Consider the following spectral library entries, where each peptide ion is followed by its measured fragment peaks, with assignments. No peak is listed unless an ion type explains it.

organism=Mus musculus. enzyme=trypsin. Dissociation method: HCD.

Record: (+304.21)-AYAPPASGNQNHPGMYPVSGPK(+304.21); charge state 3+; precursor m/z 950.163
[110.071:359] "imm H"
[155.081:51] "internal PG"
[286.122:88] "internal PGM"
[348.259:47] "a1"
[376.255:264] "b1"
[449.187:51] "internal PGMY"
[451.323:49] "y1"
[511.322:56] "a2"
[524.247:65] "internal PPASGN"
[539.316:353] "b2"
[548.375:277] "y2"
[582.360:71] "a3"
[605.397:293] "y3"
[610.355:999] "b3"
[645.308:45] "internal PGMYPV"
[668.867:125] "y10^2"
[692.429:428] "y4"
[707.409:55] "b4"
[728.396:50] "y11-H2O^2"
[756.881:175] "b12^2"
[833.919:45] "b14^2"
[870.537:46] "y6-H2O"
[875.496:77] "b6"
[888.550:809] "y6"
[899.438:120] "b15^2"
[944.487:124] "precursor-NH3^3"
[962.526:58] "b7"
[980.968:122] "b16^2"
[1051.612:176] "y7"
[1071.539:55] "y18^2"
[1111.558:92] "y19-NH3^2"
[1113.544:53] "b19-H2O^2"
[1120.068:478] "y19^2"
[1133.596:54] "b9"
[1155.586:107] "y20^2"
[1239.678:81] "y9"
[1261.656:62] "b10"
[1336.734:507] "y10"
[1375.693:154] "b11"
[1512.761:67] "b12"
Conf.: 99%

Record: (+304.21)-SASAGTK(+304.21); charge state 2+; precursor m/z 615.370
[305.213:615] "cleaved tag"
[364.252:177] "a1"
[392.246:597] "b1"
[435.289:138] "a2"
[451.321:999] "y1"
[463.284:704] "b2"
[550.317:530] "b3"
[552.367:874] "y2"
[606.362:528] "precursor-H2O^2"
[621.355:425] "b4"
[650.379:245] "a5"
[678.375:761] "b5"
[680.426:472] "y4"
[767.457:808] "y5"
[779.423:758] "b6"
[838.497:503] "y6"
Conf.: 99%